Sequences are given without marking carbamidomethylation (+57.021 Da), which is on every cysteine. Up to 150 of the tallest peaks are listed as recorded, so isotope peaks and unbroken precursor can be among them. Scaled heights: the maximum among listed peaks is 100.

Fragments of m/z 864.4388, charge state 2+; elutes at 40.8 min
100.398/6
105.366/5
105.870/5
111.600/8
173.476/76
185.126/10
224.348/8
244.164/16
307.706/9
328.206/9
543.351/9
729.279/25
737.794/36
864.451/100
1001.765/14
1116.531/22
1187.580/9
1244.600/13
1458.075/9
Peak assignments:
244.164: y2 +PK
543.351: y5 +SVI
1116.531: y10
1187.580: y11 +A
1244.600: y12 +G
185.126: b2 +LA
Call: LALADGAGEEEESVIPK (fairly high, 90%)
Mods: none
Chemical formula: C74H122N18O29
Precursor mass error: +0.3 ppm
Cleavages seen: 6 of 16
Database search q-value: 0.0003
Organism: Schizosaccharomyces japonicus
Neutral mass: 1726.863 Da

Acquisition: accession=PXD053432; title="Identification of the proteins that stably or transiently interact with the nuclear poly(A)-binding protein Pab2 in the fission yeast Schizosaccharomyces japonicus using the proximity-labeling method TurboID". In terms of species, the sample is from Schizosaccharomyces japonicus. Digestion of the proteins employed trypsin. The instrument in this experiment was Orbitrap Fusion; ions were fragmented by HCD.